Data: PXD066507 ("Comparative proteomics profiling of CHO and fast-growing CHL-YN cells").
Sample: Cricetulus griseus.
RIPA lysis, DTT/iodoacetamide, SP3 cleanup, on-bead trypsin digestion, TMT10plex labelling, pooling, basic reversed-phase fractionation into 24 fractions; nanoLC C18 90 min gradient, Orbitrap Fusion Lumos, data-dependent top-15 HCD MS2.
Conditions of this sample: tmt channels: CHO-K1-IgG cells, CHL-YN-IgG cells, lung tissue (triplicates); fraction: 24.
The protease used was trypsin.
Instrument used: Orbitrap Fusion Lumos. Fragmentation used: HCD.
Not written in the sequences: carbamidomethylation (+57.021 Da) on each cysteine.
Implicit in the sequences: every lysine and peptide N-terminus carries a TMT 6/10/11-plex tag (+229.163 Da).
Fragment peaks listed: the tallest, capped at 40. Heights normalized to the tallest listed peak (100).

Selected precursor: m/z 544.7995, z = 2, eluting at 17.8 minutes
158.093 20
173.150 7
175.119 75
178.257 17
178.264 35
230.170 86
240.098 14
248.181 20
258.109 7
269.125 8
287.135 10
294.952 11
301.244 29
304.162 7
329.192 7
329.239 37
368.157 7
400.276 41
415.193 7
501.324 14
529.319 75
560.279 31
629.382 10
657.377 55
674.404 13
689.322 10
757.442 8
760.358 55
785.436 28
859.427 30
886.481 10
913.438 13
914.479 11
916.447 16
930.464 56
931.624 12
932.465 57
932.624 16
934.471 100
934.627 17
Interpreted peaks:
m/z 230.170: whole tag
m/z 175.119: y1
m/z 529.319: b3
m/z 760.358: y6
m/z 657.377: b4
m/z 400.276: b2
m/z 329.239: b1
m/z 560.279: y4
m/z 301.244: a1
m/z 785.436: b5
m/z 158.093: y1-NH3
m/z 240.098: int. EQ-H2O
m/z 501.324: a3
m/z 914.479: b6
m/z 629.382: a4
m/z 689.322: y5
m/z 886.481: a6
m/z 287.135: y2-NH3
m/z 757.442: a5
m/z 415.193: y3-NH3
m/z 304.162: y2
m/z 258.109: int. EQ
Peptide matches:
* VAEQQER, probability 0.99
Mods: only the fixed ones; Molecular formula: C42[13C]4H78N13[15N]O16; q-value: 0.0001; From protein: Protein polybromo-1 (Pbrm1, A0A9J7HAJ0); Position in protein: 1454-1460; Taxon: Cricetulus griseus; Measured neutral mass: 1087.584 Da; Order not shown by the fragments: none